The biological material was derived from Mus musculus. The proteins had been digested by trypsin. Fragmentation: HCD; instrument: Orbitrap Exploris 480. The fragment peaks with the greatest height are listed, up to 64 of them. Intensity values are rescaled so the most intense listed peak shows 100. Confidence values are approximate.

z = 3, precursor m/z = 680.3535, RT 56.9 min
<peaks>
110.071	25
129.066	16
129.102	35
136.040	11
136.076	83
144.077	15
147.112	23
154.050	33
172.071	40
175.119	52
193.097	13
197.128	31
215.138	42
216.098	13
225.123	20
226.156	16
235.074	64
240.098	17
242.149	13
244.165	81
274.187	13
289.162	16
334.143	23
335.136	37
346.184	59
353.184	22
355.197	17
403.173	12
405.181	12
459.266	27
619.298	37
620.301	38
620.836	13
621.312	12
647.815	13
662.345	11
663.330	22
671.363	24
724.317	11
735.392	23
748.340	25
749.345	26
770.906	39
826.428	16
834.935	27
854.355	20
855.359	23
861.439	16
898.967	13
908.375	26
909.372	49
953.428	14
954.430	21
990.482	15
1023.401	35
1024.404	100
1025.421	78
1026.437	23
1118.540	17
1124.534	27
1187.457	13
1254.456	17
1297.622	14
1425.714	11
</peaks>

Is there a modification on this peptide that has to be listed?
No, none to report.

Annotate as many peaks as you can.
[(129.10, "y1-H2O"), (147.11, "y1"), (215.14, "a2"), (225.12, "b2-H2O"), (226.16, "y2-H2O"), (244.17, "y2"), (353.18, "b3-H2O"), (355.20, "y3-NH3"), (620.84, "y11++"), (662.35, "y12-H2O++"), (663.33, "b12++"), (671.36, "y12++"), (735.39, "y13++"), (770.91, "y14++"), (826.43, "y15-NH3++"), (834.94, "y15++"), (898.97, "y16++")]

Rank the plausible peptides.
1. ELQQAQTARPDSTQIQPK 99%